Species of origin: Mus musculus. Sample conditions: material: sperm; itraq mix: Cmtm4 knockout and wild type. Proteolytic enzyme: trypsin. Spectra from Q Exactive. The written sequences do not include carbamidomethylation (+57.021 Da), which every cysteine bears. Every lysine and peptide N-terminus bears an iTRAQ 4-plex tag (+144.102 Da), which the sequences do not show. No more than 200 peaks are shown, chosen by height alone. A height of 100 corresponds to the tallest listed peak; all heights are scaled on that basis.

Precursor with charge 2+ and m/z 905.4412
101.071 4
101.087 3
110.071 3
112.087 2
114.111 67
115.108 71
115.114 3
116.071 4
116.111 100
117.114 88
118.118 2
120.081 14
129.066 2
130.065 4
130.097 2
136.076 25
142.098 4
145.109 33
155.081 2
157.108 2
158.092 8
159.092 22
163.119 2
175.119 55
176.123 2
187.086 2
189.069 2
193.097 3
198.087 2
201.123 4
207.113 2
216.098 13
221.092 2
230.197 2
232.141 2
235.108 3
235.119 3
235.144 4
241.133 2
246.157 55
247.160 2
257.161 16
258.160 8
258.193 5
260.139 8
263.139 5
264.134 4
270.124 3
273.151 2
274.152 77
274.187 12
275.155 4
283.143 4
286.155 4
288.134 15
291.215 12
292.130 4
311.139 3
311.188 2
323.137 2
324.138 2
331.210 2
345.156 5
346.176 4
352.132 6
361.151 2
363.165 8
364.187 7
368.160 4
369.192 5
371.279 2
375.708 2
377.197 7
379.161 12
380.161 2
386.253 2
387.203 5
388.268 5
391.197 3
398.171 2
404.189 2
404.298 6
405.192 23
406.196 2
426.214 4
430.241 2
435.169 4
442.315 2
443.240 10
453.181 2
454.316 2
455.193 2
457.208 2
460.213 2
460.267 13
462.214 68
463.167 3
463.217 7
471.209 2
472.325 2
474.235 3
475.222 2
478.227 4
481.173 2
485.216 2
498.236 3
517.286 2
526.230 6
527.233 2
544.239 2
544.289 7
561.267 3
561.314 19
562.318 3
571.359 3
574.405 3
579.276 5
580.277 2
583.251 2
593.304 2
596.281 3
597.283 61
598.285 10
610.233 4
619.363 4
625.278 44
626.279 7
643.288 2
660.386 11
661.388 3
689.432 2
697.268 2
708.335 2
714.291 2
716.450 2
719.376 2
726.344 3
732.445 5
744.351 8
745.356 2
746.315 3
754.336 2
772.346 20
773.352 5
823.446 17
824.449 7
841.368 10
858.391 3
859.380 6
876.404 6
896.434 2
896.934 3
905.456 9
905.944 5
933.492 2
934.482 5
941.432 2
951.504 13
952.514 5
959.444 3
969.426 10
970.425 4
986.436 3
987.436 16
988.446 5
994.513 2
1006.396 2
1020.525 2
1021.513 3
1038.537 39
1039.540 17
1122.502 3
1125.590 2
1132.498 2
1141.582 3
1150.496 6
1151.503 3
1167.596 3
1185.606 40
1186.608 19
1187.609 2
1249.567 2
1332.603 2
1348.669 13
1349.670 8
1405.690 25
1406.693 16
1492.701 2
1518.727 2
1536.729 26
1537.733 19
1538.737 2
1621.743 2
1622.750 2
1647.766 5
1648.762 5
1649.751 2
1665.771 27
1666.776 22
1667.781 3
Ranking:
* EMGYFSQYVTWVR (prob. 0.99)
Modified residues: only the fixed ones
Theoretical neutral mass: 1808.8678 Da
Precursor error: +0.0 ppm
Explained intensity: 84%
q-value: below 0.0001
Taxon: Mus musculus
Neutral mass: 1808.868 Da
Order not fixed by the main ion series: none
Annotated peaks:
  101.071 imm. Q
  112.087 imm. R-NH3
  114.111 reporter
  115.108 reporter
  115.114 reporter
  116.111 reporter
  117.114 reporter
  118.118 reporter M+1
  120.081 imm. F
  136.076 imm. Y
  145.109 tag ion
  157.108 y1-H2O+
  158.092 y1-NH3+
  159.092 imm. W
  175.119 y1+
  176.123 y1+ M+1
  189.069 int MG
  193.097 int GY-CO
  198.087 int SQ-H2O
  201.123 int VT
  207.113 int FS-CO
  216.098 int SQ
  221.092 int GY
  235.108 int FS
  235.144 int YV-CO
  246.157 a1+
  247.160 a1+ M+1
  257.161 y2-NH3+
  258.160 int WV-CO
  260.139 int TW-CO
  263.139 int YV
  264.134 int QY-CO
  270.124 int TW-H2O
  274.152 b1+
  274.187 y2+
  275.155 b1+ M+1
  283.143 int YF-CO
  286.155 int WV
  288.134 int TW
  292.130 int QY
  311.139 int YF
  345.156 int FSQ-H2O
  346.176 int YVT-H2O
  352.132 int MGY
  361.151 int SQY-H2O
  363.165 int FSQ
  364.187 int YVT
  368.160 int GYF
  369.192 int VTW-H2O
  377.197 a2+
  379.161 int SQY
  380.161 int YFS-H2O
  387.203 int VTW
  391.197 int QYV
  398.171 int YFS
  405.192 b2+
  406.196 b2+ M+1
  443.240 y3-NH3+
  455.193 int GYFS
  460.267 y3+
  462.214 b3+
  463.217 b3+ M+1
  478.227 int SQYV
  526.230 int YFSQ
  527.233 int YFSQ M+1
  544.289 y4-NH3+
  561.314 y4+
  562.318 y4+ M+1
  593.304 y9++
  597.283 a4+
  598.285 a4+ M+1
  625.278 b4+
  626.279 b4+ M+1
  660.386 y5+
  661.388 y5+ M+1
  744.351 a5+
  745.356 a5+ M+1
  754.336 b5-H2O+
  772.346 b5+
  773.352 b5+ M+1
  823.446 y6+
  824.449 y6+ M+1
  841.368 b6-H2O+
  859.380 b6+
  896.434 precursor-H2O++
  896.934 precursor-NH3++
  933.492 y7-H2O+
  934.482 y7-NH3+
  951.504 y7+
  952.514 y7+ M+1
  959.444 a7+
  969.426 b7-H2O+
  970.425 b7-H2O+ M+1
  987.436 b7+
  988.446 b7+ M+1
  1020.525 y8-H2O+
  1021.513 y8-NH3+
  1038.537 y8+
  1039.540 y8+ M+1
  1122.502 a8+
  1132.498 b8-H2O+
  1150.496 b8+
  1151.503 b8+ M+1
  1167.596 y9-H2O+
  1185.606 y9+
  1186.608 y9+ M+1
  1187.609 y9+ M+2
  1249.567 b9+
  1332.603 b10-H2O+
  1348.669 y10+
  1349.670 y10+ M+1
  1405.690 y11+
  1406.693 y11+ M+1
  1518.727 y12-H2O+
  1536.729 y12+
  1537.733 y12+ M+1
  1538.737 y12+ M+2